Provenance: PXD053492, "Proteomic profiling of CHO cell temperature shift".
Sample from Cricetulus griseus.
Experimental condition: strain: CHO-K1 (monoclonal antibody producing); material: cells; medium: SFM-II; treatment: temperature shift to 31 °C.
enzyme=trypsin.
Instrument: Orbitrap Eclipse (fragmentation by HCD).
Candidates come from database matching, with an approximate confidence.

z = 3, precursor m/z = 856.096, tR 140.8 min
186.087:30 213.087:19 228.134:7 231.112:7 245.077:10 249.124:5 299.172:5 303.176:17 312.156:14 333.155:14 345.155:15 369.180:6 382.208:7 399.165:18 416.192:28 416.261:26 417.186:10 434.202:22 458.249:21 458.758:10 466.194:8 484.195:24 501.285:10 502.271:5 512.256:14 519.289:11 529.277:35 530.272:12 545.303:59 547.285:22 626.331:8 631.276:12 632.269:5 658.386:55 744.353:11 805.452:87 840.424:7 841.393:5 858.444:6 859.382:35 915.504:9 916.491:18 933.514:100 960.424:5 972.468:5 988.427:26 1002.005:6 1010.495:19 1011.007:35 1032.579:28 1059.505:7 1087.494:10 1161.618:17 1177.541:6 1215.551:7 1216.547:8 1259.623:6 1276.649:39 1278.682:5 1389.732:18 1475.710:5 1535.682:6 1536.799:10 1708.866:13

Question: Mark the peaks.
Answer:
  303.176 y2 +QR
  416.261 y3 +L
  545.303 y4 +E
  658.386 y5 +I
  805.452 y6 +F
  933.514 y7 +Q
  1032.579 y8 +V
  1161.618 y9 +E
  1276.649 y10 +D
  1389.732 y11 +L
  1536.799 y12 +F
  1010.495 y17^2
  186.087 b2 +AN
  333.155 b3 +F
  434.202 b4 +T
  547.285 b5 +L
  1177.541 b11
  915.504 y7-H2O
  916.491 y7-NH3
  1259.623 y10-NH3
  416.192 b4-H2O
  529.277 b5-H2O
  626.331 b6-H2O
  840.424 b8-H2O
  519.289 a5
  213.087 internal PD
  228.134 internal VQ
  231.112 internal FT-H2O
  245.077 internal DE
  249.124 internal FT
  312.156 internal PDV

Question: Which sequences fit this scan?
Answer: ANFTLPDVGDFLDEVQFIELQR
Posterior probability: 0.99